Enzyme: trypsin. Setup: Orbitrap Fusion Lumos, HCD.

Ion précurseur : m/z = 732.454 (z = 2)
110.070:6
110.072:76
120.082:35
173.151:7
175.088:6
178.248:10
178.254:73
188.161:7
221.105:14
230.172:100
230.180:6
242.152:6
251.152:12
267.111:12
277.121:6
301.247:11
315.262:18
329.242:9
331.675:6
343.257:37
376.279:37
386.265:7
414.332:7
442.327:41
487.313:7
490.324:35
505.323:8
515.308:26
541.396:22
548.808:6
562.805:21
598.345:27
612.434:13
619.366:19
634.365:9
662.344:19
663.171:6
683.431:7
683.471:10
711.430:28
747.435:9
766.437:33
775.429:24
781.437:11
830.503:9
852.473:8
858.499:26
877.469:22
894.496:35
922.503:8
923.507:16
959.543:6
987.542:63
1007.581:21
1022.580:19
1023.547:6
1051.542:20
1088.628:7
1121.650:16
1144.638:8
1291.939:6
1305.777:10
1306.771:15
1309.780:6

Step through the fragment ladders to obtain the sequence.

The precursor has m/z 732.454 and charge 2+, which gives a neutral mass of 1462.893 Da.

y ions, from the C-terminus, starting at water plus a proton (19.018):
y1 376.279: +357.261 = K(+229.16)
y2 505.323: +129.044 = E
y3 634.365: +129.042 = E
y4 781.437: +147.072 = F
y5 852.473: +71.036 = A
y6 923.507: +71.034 = A
y7 1022.580: +99.073 = V
y8 1121.650: +99.070 = V
Last y ion to whole peptide (MH+): 342.25 = L/I with the terminal +229.16

With a proton (1.007) as the starting point, the b ladder from the N-terminus reads:
b1 343.257: +342.250 = L/I with the terminal +229.16
b2 442.327: +99.070 = V
b3 541.396: +99.069 = V
b4 612.434: +71.038 = A
b5 683.471: +71.037 = A
b 1088.628: +405.157 = an unread stretch
From: last b ion; to: whole peptide (MH+ - H2O); difference: 357.26 = K(+229.16)

Result: [TMT6plex]-LVVAAFEEK[TMT6plex], 1462.880 Da (calculated). The masses do not tell L from I, so that choice is not read from the ladders.

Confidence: 99%
Annotation: F immonium at 120.082, cleaved tag at 230.172, int. VAA at 242.152, a1 at 315.262, b1 at 343.257, y1 at 376.279, a2 at 414.332, b2 at 442.327, y2-H2O at 487.313, y2 at 505.323, b3 at 541.396, b4 at 612.434, y3 at 634.365, b5 at 683.471, y4 at 781.437, y5 at 852.473, y6 at 923.507, y7 at 1022.580, b8 at 1088.628, y8 at 1121.650
Looks chimeric with: [TMT6plex]-VGEM[Oxidation]IFEHLQFENK[TMT6plex] [z=3] - b2 at 386.265, y2 at 490.324, b3 at 515.308, y3 at 619.366, b4 at 662.344, y4 at 766.437, b5 at 775.429, y5 at 894.496, b6 at 922.503, y6 at 1007.581, b7 at 1051.542, y7 at 1144.638